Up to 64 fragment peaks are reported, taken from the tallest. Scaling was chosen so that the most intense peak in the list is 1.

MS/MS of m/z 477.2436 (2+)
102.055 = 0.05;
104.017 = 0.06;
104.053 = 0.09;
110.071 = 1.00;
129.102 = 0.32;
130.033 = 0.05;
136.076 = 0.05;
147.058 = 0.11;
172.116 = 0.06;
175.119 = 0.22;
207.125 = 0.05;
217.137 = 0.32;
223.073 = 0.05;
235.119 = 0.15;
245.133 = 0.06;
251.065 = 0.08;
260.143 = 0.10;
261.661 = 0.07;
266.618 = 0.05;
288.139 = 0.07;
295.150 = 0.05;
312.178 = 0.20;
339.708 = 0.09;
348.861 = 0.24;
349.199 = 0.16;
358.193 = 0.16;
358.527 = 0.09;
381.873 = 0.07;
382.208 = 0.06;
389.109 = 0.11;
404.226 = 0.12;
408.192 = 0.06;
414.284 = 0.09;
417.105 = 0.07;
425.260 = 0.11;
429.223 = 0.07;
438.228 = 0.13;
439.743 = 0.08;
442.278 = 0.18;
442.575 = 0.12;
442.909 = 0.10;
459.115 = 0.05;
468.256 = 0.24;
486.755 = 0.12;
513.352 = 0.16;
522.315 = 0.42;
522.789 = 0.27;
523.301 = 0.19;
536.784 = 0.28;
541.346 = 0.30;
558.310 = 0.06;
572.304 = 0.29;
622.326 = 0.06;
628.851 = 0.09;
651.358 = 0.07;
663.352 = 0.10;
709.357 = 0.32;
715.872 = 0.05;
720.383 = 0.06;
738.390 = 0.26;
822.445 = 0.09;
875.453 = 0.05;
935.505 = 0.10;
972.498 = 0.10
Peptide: MLSTICSAK
Match confidence: strong
Close rivals: none found
Chemical formula: C39H72N10O13S2; Precursor mass error: +0.5 ppm; Intensity explained: 15%; Cleavages seen: 4 of 8; Protein match: Fucosyltransferase C-terminal domain-containing protein (Amuc_0762, B2UQ63); Measured neutral mass: 952.473 Da; Order not shown by the fragments: T4-I5, C6-K9
Peaks accounted for:
ion	m/z
y4	408.19
y6	622.33
y7	709.36
y8	822.45
b2	245.13
y1-H2O	129.10
a2	217.14
imm M	104.05

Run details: In terms of species, the sample is from Akkermansia muciniphila ATCC BAA-835. Enzymatic digestion was performed using trypsin. Instrument: Orbitrap Exploris 480; fragmentation: HCD.